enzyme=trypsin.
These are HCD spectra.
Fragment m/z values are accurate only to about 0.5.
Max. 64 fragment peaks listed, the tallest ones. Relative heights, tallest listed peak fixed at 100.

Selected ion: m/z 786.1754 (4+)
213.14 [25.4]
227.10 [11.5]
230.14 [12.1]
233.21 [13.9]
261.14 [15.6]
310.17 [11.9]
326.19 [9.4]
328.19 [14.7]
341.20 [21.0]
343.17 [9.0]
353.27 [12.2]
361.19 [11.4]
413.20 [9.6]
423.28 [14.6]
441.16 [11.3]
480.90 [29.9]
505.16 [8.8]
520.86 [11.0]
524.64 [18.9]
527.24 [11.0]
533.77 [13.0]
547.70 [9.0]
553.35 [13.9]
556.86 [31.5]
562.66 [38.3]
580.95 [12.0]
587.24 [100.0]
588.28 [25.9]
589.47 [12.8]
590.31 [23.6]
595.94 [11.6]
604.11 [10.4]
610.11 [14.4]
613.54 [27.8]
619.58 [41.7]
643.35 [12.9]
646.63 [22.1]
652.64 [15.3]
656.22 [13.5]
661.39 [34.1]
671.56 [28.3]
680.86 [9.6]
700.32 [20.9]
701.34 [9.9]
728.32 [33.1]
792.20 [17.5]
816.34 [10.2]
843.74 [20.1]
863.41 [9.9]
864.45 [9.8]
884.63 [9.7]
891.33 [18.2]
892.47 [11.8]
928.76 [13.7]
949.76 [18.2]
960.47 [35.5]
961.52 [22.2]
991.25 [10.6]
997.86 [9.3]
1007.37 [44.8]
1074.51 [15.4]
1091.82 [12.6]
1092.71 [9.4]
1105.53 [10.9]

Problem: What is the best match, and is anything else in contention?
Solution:
* GLPDKWTVLHDLQQHSVINPYIPETIK: very strong

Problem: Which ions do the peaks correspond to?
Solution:
y3-H2O: 343.17
y3: 361.19
y8^2+: 480.90
y5: 587.24
y5 M+1: 588.28
b16^3+: 619.58
y6: 700.32
y6 M+1: 701.34
b19^3+: 728.32
b14^2+: 816.34
y7: 863.41
b16^2+: 928.76
y8: 960.47
y8 M+1: 961.52
y17^2+: 997.86
y9: 1074.51
b19^2+: 1091.82